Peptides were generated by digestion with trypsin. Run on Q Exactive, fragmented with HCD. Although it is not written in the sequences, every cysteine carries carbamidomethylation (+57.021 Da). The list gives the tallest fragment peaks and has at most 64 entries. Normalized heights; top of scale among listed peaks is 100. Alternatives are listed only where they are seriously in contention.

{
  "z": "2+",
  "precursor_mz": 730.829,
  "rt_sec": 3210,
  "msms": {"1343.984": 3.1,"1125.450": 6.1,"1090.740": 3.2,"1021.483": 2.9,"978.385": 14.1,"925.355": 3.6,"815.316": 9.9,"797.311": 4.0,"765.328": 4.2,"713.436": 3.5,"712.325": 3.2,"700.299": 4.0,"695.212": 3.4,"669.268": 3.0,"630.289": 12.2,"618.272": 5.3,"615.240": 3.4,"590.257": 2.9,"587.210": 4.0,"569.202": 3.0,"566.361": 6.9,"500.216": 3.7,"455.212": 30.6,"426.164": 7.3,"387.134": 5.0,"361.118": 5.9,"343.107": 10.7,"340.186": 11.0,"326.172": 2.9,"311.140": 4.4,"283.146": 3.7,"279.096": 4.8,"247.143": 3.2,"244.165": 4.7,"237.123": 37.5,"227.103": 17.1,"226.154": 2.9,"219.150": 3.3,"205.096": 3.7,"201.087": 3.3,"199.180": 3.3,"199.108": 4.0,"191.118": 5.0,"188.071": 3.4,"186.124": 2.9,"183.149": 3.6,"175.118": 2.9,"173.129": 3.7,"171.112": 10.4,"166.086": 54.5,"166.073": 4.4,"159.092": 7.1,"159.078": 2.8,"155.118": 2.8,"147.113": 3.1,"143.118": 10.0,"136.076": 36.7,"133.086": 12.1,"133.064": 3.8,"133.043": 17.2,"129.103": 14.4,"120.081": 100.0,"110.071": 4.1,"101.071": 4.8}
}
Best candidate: EACPELDYFVAF, confident
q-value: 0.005
Observed mass: 1459.643 Da
Termini: one end was not made by the enzyme
Fragment matches:
| m/z | ion |
|---|---|
| 166.09 | y1 |
| 237.12 | y2 |
| 201.09 | b2 |
| 361.12 | b3 |
| 587.21 | b5 |
| 700.30 | b6 |
| 815.32 | b7 |
| 978.39 | b8 |
| 1125.45 | b9 |
| 343.11 | b3-H2O |
| 569.20 | b5-H2O |
| 797.31 | b7-H2O |
| 143.12 | internal VA-CO |
| 171.11 | internal VA |
| 199.11 | internal PE-CO |
| 219.15 | internal FV-CO |
| 227.10 | internal PE |
| 247.14 | internal FV |
| 279.10 | internal DY |
| 311.14 | internal YF |
| 340.19 | internal PEL |
| 387.13 | internal CPE |
| 426.16 | internal DYF |
| 455.21 | internal PELD |
| 500.22 | internal CPEL |
| 618.27 | internal PELDY |
| 120.08 | imm. F |
| 133.04 | imm. C(cam) |
| 136.08 | imm. Y |